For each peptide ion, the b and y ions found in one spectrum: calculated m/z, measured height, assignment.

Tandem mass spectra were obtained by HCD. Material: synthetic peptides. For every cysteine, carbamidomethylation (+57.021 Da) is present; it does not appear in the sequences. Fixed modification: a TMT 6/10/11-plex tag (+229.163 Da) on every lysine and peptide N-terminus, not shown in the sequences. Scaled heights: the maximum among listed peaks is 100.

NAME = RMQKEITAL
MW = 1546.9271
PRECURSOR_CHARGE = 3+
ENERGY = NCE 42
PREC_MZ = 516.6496
| m/z | Abundance | Annotation |
| ---: | ---: | ---: |
| 132.102 | 75 | y1 |
| 193.639 | 20 | b1++ |
| 203.139 | 42 | y2 |
| 259.160 | 2 | b2++ |
| 304.187 | 5 | y3 |
| 323.189 | 7 | b3++ |
| 386.271 | 15 | b1 |
| 501.818 | 9 | b4++ |
| 516.319 | 35 | y7++ |
| 517.312 | 65 | b2 |
| 546.313 | 5 | y5 |
| 566.339 | 100 | b5++ |
| 581.839 | 15 | y8++ |
| 622.881 | 31 | b6++ |
| 645.370 | 18 | b3 |
| 673.405 | 33 | b7++ |
| 708.924 | 7 | b8++ |
| 1162.670 | 4 | y8 |
$$$$

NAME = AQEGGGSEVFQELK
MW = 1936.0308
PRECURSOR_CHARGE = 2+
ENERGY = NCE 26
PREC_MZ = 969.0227
| m/z | Abundance | Annotation |
| ---: | ---: | ---: |
| 301.207 | 46 | b1 |
| 376.276 | 100 | y1 |
| 429.266 | 42 | b2 |
| 489.360 | 75 | y2 |
| 558.308 | 75 | b3 |
| 615.330 | 18 | b4 |
| 618.402 | 33 | y3 |
| 672.351 | 13 | b5 |
| 729.373 | 10 | b6 |
| 746.461 | 26 | y4 |
| 816.405 | 11 | b7 |
| 818.923 | 7 | y13++ |
| 893.529 | 39 | y5 |
| 945.448 | 27 | b8 |
| 992.598 | 19 | y6 |
| 1044.516 | 30 | b9 |
| 1191.584 | 16 | b10 |
| 1208.672 | 5 | y8 |
| 1265.694 | 6 | y9 |
| 1319.643 | 13 | b11 |
| 1322.715 | 8 | y10 |
| 1379.737 | 30 | y11 |
| 1448.686 | 25 | b12 |
| 1508.779 | 13 | y12 |
| 1561.770 | 19 | b13 |
| 1636.838 | 10 | y13 |
$$$$

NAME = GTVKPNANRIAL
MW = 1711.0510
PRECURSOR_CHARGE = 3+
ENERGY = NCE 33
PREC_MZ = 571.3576
| m/z | Abundance | Annotation |
| ---: | ---: | ---: |
| 132.102 | 5 | y1 |
| 203.139 | 14 | y2 |
| 316.223 | 2 | y3 |
| 388.239 | 5 | b2 |
| 422.786 | 100 | b4++ |
| 487.308 | 6 | b3 |
| 528.334 | 28 | b6++ |
| 563.853 | 22 | b7++ |
| 613.383 | 12 | y9++ |
| 620.874 | 12 | b8++ |
| 657.404 | 5 | y6 |
| 662.917 | 8 | y10++ |
| 713.441 | 8 | y11++ |
| 771.447 | 5 | y7 |
| 868.500 | 25 | y8 |
$$$$